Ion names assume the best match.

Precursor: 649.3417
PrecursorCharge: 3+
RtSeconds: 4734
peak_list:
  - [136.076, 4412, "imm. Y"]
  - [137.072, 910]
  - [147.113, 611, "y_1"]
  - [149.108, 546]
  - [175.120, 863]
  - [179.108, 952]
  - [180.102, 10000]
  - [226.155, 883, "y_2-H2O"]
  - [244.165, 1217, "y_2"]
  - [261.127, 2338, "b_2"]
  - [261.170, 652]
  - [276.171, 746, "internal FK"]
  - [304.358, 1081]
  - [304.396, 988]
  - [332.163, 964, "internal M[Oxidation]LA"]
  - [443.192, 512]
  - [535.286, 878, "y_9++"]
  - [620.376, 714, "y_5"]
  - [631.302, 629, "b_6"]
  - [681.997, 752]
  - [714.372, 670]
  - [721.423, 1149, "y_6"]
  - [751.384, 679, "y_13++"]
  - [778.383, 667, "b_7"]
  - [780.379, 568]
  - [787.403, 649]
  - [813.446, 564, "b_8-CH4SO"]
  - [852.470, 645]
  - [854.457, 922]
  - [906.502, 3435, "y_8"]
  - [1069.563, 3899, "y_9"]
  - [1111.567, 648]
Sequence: LM[Oxidation]LADAFVYGQTTFKPK (prob. 99%)
Modifications: oxidation on M2; Calculated monoisotopic mass: 1945.0019 Da; Backbone bonds with an ion: 10 of 16; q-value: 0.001

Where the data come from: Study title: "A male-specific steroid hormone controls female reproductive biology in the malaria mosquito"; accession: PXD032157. Taxon: Anopheles gambiae str. PEST. Experimental condition: material: female atrium (lower reproductive tract); treatment: mated to unlabelled male; time: 24 hours post-mating; extract: pellet (insoluble fraction). Cleaved with trypsin. Instrument: Q Exactive HF (fragmentation by HCD).